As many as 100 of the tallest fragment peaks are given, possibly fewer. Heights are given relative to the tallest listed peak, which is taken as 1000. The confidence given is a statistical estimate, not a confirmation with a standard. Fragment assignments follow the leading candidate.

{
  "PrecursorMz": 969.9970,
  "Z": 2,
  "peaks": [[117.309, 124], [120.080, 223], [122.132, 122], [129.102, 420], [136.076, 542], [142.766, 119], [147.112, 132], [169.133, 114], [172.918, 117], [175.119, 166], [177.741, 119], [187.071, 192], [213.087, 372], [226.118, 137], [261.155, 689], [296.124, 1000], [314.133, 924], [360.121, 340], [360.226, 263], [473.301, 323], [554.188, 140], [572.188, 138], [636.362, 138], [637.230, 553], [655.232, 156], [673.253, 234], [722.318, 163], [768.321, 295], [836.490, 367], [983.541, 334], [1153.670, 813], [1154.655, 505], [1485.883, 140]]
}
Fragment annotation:
mz,ion
147.112,y1+ +K
261.155,y2+ +N
360.226,y3+ +V
473.301,y4+ +L
636.362,y5+ +Y
836.490,y7+ +IS
983.541,y8+ +F
1153.670,y10+ +GL
360.121,b3+ +[Gln->pyro-Glu]-QM[Oxidation]T
673.253,b6+ +PDT
129.102,y1-H2O+
296.124,b3-CH4SO+
554.188,b5-H2O+
655.232,b6-H2O+
768.321,b7-H2O+
213.087,internal PD
314.133,internal TPD
120.080,Imm-F
136.076,Imm-Y
ID: [Gln->pyro-Glu]-QM[Oxidation]TPDTIGLFISYLVNK
Assignment confidence: very strong, 99%
Chemical formula: C89H139N19O27S
Monoisotopic mass: 1937.9809 Da
Precursor error: -0.7 ppm
Explained intensity: 74%
Backbone bonds with an ion: 10 of 16
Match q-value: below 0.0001
Protein: Uncharacterized protein YtxK (ytxK, P37876)
Position in protein: 96-112
Residues the ladder does not order: Q1-T3, P4-T6, G8-L9, I11-S12

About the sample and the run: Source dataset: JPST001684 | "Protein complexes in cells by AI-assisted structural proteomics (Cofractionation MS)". Taxonomy: Bacillus subtilis subsp. subtilis str. 168. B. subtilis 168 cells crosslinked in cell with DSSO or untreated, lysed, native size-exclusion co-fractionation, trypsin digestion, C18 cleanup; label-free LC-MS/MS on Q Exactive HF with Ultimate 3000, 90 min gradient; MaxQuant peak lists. Digestion protease: trypsin.